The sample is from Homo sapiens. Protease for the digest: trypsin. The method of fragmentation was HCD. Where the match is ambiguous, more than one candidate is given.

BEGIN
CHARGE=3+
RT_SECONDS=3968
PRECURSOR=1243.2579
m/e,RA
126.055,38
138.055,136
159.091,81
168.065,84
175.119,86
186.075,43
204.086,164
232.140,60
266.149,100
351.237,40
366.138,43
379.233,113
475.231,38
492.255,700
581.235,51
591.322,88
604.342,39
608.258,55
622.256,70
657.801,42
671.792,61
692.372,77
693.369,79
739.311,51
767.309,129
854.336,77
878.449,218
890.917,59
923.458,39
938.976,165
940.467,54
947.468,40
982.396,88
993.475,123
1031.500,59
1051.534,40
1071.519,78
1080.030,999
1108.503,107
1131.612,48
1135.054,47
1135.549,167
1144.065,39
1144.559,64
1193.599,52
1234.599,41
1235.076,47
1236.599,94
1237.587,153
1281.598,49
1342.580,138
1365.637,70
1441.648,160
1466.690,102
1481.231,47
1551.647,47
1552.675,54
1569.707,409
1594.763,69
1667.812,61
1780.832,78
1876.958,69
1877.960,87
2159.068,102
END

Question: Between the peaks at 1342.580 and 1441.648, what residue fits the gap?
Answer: Measured gap 99.068 versus residue mass 99.068: a match to valine (V).

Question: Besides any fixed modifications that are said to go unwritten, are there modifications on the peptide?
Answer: Modifications to report: none.

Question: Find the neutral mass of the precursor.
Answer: 3726.752 Da, found by subtracting 1.00728 from the m/z and multiplying the difference by 3.

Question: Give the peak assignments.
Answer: 175.119 is y1+ +R; 232.140 is y2+ +G; 492.255 is y4+ +PY; 591.322 is y5+ +V; 692.372 is y6+ +T; 878.449 is y7+ +W; 993.475 is y8+ +D; 1108.503 is y9+ +D; 1236.599 is y10+ +K; 1365.637 is y11+ +E; 1466.690 is y12+ +T; 1594.763 is y13+ +Q; 1780.832 is y14+ +W; 890.917 is y14++; 947.468 is y15++ +L; 1031.500 is y17++ +PA; 2159.068 is y18+ +P; 1080.030 is y18++; 1144.065 is y19++ +Q; 1193.599 is y20++ +V; 1481.231 is y26++; 767.309 is b6+; 854.336 is b7+ +S; 982.396 is b8+ +Q; 622.256 is b11++ +GGF; 1342.580 is b12+ +V; 671.792 is b12++; 1441.648 is b13+ +V; 1569.707 is b14+ +Q; 475.231 is y4-NH3+; 1071.519 is y18-NH3++; 1135.054 is y19-H2O++; 1135.549 is y19-NH3++; 1552.675 is b14-NH3+; 739.311 is a6+; 1237.587 is precursor-NH3+++; 266.149 is internal PPA; 379.233 is internal PPAL; 693.369 is internal PPALWQ; 159.091 is immonium W; 1144.559 is y19++ 13C

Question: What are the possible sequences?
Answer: WAEDQHSQGGFVVQPPALWQTEKDDWTVPYGR
Posterior probability: 99%

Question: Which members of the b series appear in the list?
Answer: b6, b7, b8, b11, b12, b13 and b14.

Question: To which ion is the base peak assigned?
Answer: mz=1080.030; ion=y18++; description=the last 18 residues (PPALWQTEKDDWTVPYGR), charge 2+